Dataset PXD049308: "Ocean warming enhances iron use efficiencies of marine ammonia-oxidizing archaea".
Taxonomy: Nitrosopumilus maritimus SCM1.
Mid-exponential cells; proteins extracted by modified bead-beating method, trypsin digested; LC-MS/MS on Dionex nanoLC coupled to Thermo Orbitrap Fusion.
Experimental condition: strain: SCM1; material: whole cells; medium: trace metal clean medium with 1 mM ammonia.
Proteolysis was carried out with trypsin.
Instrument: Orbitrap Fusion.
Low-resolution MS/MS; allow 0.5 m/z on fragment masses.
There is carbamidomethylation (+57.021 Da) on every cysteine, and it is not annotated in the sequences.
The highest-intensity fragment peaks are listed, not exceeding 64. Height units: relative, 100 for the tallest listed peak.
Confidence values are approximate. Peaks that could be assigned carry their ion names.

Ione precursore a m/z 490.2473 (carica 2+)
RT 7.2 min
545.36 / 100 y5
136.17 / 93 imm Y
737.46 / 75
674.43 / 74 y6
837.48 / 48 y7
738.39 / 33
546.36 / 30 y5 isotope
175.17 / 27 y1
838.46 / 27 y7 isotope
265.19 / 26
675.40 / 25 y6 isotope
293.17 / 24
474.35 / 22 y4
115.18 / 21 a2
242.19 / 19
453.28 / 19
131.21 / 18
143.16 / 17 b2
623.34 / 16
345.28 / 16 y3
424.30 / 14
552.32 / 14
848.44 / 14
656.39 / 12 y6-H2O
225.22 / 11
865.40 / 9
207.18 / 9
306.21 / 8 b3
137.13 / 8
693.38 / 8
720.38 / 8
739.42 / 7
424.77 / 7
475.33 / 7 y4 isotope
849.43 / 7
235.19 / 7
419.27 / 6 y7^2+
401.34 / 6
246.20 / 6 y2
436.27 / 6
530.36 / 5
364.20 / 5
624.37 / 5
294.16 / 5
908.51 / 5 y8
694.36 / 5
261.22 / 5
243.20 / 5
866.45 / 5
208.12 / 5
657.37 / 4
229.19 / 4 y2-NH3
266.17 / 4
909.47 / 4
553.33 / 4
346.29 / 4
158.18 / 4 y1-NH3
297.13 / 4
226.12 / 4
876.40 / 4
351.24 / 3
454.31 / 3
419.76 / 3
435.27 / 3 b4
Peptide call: AAYEAEVAR [high]
Modified residues: none | Monoisotopic mass: 978.4771 Da | Precursor mass error: +3.0 ppm | Share of listed intensity explained: 55% | Organism: Nitrosopumilus maritimus | Precursor neutral mass: 978.480 Da | Order taken from the database: none